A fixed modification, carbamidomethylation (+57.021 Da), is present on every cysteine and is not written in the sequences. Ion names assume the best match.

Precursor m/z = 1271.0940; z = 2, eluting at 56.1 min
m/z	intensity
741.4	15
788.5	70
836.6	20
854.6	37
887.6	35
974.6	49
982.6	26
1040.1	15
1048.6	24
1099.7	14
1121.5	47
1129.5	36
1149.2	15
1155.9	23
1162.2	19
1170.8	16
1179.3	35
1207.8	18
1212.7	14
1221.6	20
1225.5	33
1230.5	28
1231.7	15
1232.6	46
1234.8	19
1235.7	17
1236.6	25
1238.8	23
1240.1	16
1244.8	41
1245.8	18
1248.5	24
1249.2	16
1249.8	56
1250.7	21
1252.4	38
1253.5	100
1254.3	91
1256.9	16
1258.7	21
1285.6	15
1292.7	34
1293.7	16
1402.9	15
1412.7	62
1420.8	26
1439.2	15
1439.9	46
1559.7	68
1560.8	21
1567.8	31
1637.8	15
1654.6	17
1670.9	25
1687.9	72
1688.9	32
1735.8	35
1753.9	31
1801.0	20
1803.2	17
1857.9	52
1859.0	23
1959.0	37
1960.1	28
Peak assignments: {"741.4": "b7", "788.5": "y7", "836.6": "b8-H2O", "854.6": "b8", "887.6": "y8", "974.6": "y9", "982.6": "b9", "1048.6": "y18^2", "1121.5": "y10", "1129.5": "b10", "1155.9": "b20^2", "1179.3": "y20^2", "1249.8": "y11", "1250.7": "y11 13C", "1292.7": "b11", "1293.7": "b11 13C", "1402.9": "b12-H2O", "1412.7": "y12", "1420.8": "b12", "1559.7": "y13", "1560.8": "y13 13C", "1567.8": "b13", "1637.8": "b14-NH3", "1670.9": "y14-NH3", "1687.9": "y14", "1688.9": "y14 13C", "1735.8": "b15-H2O", "1753.9": "b15", "1801.0": "y15", "1857.9": "y16", "1859.0": "y16 13C", "1959.0": "y17", "1960.1": "y17 13C"}
Putative IDs: {"LACTHTGIQFYQFSVGNQQEGR": "secure, 99%"}
Modifications: only the fixed ones | Precursor mass error: -5.2 ppm | Share of listed intensity explained: 58% | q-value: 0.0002

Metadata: The sample was prepared from Mus musculus. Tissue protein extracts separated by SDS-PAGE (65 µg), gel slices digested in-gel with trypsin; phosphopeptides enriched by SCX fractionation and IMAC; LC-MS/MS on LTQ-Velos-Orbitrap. Experimental condition: run type: fraction series; material: brain; extract: whole proteome, in-gel tryptic digest; fraction: 3. The protease used was trypsin. Method used for fragmentation: CID. Fragment m/z values are accurate only to about 0.5.